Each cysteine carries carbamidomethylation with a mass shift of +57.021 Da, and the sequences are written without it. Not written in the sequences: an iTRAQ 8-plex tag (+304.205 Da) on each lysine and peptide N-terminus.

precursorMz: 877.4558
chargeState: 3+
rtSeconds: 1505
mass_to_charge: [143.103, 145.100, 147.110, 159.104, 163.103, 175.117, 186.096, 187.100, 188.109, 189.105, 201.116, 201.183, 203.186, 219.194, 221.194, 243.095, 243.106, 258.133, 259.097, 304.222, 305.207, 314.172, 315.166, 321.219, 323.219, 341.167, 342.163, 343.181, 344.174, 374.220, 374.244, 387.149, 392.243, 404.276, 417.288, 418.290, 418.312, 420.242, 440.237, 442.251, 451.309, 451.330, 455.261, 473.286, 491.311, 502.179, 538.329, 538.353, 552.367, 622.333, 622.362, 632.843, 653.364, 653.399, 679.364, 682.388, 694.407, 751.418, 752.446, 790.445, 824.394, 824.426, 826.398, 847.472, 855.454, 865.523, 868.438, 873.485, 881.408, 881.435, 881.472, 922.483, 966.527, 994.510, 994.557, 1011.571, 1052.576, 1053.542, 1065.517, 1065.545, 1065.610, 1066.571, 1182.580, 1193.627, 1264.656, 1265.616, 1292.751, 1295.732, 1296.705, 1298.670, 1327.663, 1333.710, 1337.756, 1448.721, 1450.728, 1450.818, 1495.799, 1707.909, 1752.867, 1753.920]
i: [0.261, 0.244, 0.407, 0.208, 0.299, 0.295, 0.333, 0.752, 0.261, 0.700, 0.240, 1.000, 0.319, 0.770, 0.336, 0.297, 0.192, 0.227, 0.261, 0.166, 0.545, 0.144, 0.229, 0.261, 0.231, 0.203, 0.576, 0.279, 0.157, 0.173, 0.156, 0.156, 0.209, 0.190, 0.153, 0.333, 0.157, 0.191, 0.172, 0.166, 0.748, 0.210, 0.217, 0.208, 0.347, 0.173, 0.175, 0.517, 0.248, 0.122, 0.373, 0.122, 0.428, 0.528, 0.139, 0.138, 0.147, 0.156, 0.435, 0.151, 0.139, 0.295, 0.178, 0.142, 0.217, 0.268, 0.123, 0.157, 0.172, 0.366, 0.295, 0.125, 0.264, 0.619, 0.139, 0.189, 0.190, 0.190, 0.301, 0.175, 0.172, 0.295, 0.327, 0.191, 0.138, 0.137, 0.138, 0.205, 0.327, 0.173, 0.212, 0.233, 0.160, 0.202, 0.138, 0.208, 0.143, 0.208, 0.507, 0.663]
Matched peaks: 538.353 -> y(2); 752.446 -> y(4); 865.523 -> y(5); 392.243 -> b(1); 491.311 -> b(2); 622.362 -> b(3); 824.426 -> b(5); 881.435 -> b(6); 994.510 -> b(7); 1065.545 -> b(8); 1193.627 -> b(9); 1264.656 -> b(10); 1450.728 -> b(12); 966.527 -> a(7)
Shortlist:
- SVMSN[Deamidated]GIAQAGEEDALVDSK (prob. 0.90)
Calculated monoisotopic mass: 2629.3366 Da | Mass error: +3.4 ppm | Matched intensity: 16% | Bonds covered: 13 of 19 | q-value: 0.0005 | Order not fixed by the main ion series: S4-N5, G11-E12, E13-A15, V17-D18, S19-K20

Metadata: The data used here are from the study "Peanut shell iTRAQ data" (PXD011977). Species: Arachis hypogaea. Conditions of this sample: run type: fraction series; material: shell; extract: high-pH reversed-phase peptide fraction; itraq channels: mixed treatment conditions. Digested with trypsin. MS/MS acquired on TripleTOF 5600.